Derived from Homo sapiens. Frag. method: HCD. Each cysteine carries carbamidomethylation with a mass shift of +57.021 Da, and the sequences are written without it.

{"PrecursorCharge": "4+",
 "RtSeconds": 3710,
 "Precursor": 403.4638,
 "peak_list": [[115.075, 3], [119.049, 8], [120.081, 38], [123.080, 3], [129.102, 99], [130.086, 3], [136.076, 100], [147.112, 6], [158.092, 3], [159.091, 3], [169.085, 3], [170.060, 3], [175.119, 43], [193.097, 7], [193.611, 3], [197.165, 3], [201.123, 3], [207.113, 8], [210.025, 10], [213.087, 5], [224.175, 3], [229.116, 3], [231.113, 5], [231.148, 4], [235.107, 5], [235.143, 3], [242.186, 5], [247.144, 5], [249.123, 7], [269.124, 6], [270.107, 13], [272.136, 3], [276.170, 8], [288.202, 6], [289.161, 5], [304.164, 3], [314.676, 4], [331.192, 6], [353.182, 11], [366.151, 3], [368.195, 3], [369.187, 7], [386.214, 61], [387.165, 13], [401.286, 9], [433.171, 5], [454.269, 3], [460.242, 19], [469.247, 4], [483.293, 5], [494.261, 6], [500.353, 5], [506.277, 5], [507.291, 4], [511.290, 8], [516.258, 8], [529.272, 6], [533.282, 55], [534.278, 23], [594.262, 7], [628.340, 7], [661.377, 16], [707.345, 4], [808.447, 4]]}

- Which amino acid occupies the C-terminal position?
  Residue: arginine (R).

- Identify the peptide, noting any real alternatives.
  KLPDGYEFKFPNR (prob. 99%)

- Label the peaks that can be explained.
  F immonium (120.081); Y immonium (136.076); y_1-NH3+ (158.092); y_1+ (175.119); y_3++ (193.611); internal PD (213.087); b_2-H2O+ (224.175); b_2+ (242.186); b_5-H2O++ (247.144); internal PDG (270.107); y_2-NH3+ (272.136); internal FK (276.170); y_2+ (289.161); y_5++ (331.192); y_3-NH3+ (369.187); y_3+ (386.214); internal PDGY (433.171); b_4+ (454.269); y_7-H2O++ (460.242); y_7++ (469.247); a_5+ (483.293); b_5-NH3+ (494.261); b_5+ (511.290); y_4-NH3+ (516.258); y_4+ (533.282); y_5+ (661.377); y_6+ (808.447)

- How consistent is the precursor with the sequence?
  theoretical_mz=403.4636; error=+0.5 ppm.

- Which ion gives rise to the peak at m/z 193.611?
  The m/z 193.611 peak is y_3++, meaning the last 3 residues (PNR), charge 2+.